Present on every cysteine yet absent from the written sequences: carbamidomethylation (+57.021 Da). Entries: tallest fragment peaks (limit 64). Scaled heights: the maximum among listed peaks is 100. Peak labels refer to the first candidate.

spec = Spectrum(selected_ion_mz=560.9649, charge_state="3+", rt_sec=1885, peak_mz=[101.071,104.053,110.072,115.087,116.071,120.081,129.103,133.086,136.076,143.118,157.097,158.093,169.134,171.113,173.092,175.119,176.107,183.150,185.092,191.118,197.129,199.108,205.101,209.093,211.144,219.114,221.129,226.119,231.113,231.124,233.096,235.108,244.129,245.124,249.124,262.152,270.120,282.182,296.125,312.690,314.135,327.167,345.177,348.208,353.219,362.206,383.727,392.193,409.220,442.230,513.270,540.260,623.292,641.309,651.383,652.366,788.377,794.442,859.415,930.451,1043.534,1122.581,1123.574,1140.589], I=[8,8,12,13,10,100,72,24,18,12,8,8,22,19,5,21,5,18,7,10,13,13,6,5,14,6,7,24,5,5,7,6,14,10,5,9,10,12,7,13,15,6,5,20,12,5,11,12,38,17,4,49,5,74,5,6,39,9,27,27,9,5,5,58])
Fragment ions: y1 +R (175.119); y2 +S (262.152); y3 +F (409.220); y4 +M (540.260); y5 +T (641.309); y6 +F (788.377); y7 +A (859.415); y8 +A (930.451); y9 +L (1043.534); y10 +P (1140.589); b2 +VP (197.129); y1-NH3 (158.093); y2-NH3 (245.124); y3-NH3 (392.193); y5-H2O (623.292); y9-H2O++ (513.270); y10-H2O (1122.581); a2 (169.134); int. PT-CO (171.113); int. PL-CO (183.150); int. AF-CO (191.118); int. PT (199.108); int. TM-CO (205.101); int. PL (211.144); int. AF (219.114); int. FT-CO (221.129); int. FT-H2O (231.113); int. TM (233.096); int. FS (235.108); int. DK (244.129); int. FT (249.124); int. PLA (282.182); int. PTD-H2O (296.125); int. PTD (314.135); int. TDK-H2O (327.167); int. TDK (345.177); int. PLAA (353.219); int. PTDK (442.230); int. PTDKPL (652.366); imm(M) (104.053); imm(F) (120.081)
Proposed sequence: VPTDKPLAAFTMFSR
Confidence: 0.99
Close rivals: none found
Precursor mass error: +1.4 ppm; Matched intensity: 71%; Source protein: Lysosomal protective protein (CTSA, P10619); Organism: Homo sapiens

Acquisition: The sample is from Homo sapiens. The sample: strain: EBV-transformed B-lymphoblastoid cell line; material: cells; medium: RPMI with 10% fetal calf serum; extract: HLA-DQ bound peptides, anti-DQ affinity purification and acid elution; method: nano-LC C18, Q Exactive data-dependent acquisition, positive mode. MS2 fragmentation method: HCD.